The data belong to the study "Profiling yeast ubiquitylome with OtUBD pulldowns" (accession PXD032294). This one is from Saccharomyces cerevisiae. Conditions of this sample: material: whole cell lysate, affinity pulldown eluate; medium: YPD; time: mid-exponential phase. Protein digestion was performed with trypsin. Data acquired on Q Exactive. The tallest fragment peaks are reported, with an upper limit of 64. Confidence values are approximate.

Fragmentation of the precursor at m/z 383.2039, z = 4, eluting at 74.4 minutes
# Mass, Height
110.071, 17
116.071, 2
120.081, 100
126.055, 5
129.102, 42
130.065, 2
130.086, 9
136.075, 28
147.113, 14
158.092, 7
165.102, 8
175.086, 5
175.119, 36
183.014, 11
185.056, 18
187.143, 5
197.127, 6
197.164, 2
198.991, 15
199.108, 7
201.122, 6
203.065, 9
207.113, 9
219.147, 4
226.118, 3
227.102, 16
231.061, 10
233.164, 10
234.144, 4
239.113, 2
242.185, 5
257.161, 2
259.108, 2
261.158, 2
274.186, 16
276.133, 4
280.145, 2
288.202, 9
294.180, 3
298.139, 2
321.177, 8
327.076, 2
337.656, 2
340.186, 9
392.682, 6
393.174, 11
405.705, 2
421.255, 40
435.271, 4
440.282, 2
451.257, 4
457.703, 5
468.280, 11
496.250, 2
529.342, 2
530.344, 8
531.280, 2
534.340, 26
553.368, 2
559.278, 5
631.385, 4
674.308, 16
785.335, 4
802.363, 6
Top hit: KIPEIFQDTHSSK (0.99)
Molecular formula: C68H108N18O22; Theoretical neutral mass: 1528.7886 Da; Share of listed intensity explained: 43%; Backbone bonds with an ion: 8 of 12; Protein match: SED5-binding protein 2 (SFB2, P53953); Protein positions: 365-377; Taxon: Saccharomyces cerevisiae; Neutral mass: 1528.786 Da
Annotated peaks:
- 147.113: y1
- 234.144: y2
- 321.177: y3
- 559.278: y5
- 280.145: y5^2+
- 674.308: y6
- 337.656: y6^2+
- 802.363: y7
- 242.185: b2
- 468.280: b4
- 129.102: y1-H2O
- 130.086: y1-NH3
- 785.335: y7-NH3
- 392.682: y7-H2O^2+
- 393.174: y7-NH3^2+
- 451.257: b4-NH3
- 440.282: a4
- 340.186: int(IPE)
- 110.071: Imm-H
- 120.081: Imm-F